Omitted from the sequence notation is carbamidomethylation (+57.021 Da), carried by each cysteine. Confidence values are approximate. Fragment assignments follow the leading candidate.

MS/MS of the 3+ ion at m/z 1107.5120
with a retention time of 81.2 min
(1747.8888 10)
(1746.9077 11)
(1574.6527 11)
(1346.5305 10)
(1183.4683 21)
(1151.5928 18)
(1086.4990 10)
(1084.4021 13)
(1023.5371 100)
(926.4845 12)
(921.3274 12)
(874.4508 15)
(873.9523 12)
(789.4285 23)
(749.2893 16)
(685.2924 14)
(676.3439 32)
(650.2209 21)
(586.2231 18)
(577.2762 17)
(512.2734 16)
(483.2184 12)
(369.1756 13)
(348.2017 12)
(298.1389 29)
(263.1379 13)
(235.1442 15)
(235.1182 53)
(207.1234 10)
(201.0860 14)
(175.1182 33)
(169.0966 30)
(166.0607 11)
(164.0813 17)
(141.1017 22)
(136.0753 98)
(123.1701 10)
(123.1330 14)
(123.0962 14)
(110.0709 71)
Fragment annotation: y1 +R 175.1182, y4 +CIE 577.2762, y5 +V 676.3439, y6 +I 789.4285, y7 +H 926.4845, y8 +P 1023.5371, y8^2 512.2734, y9 +Q 1151.5928, y15 1746.9077, y15^2 873.9523, b5 650.2209, b6 +V 749.2893, b8 +GD 921.3274, b9 +Y 1084.4021, b10 +V 1183.4683, b11 +Y 1346.5305, b13 +VE 1574.6527, b5-CH4SO 586.2231, b6-CH4SO 685.2924, internal-PA-CO 141.1017, internal-PA 169.0966, internal-AE 201.0860, internal-PH-CO 207.1234, internal-PH 235.1182, internal-YV-CO 235.1442, internal-YV 263.1379, internal-EPA 298.1389, internal-PHI 348.2017, internal-PAEA 369.1756, internal-PAEAN 483.2184, immonium H 110.0709, immonium Y 136.0753, y15^2 iso1 874.4508
Leading candidate: N[+0.9840]SM[+15.9949]YHVGDYVYVEPAEANLQPHIVCIER
Posterior probability: 95%
Lower-ranked matches: none close
Modified residues: deamidation on N1 and oxidation on M3; Monoisotopic mass: 3319.5278 Da; Precursor mass error: -4.1 ppm; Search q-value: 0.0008; Protein: Protein polybromo-1 (PBRM1, Q86U86); Species: Homo sapiens; Neutral mass: 3319.514 Da

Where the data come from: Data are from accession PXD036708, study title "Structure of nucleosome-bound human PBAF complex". Organism of origin: Homo sapiens. Conditions of this sample: strain: Expi293F; material: purified recombinant PBAF complex bound to acetylated nucleosome; treatment: DSS cross-linking with ADP-BeF3. Digestion enzyme: trypsin. Instrument = Q Exactive; fragmentation = HCD.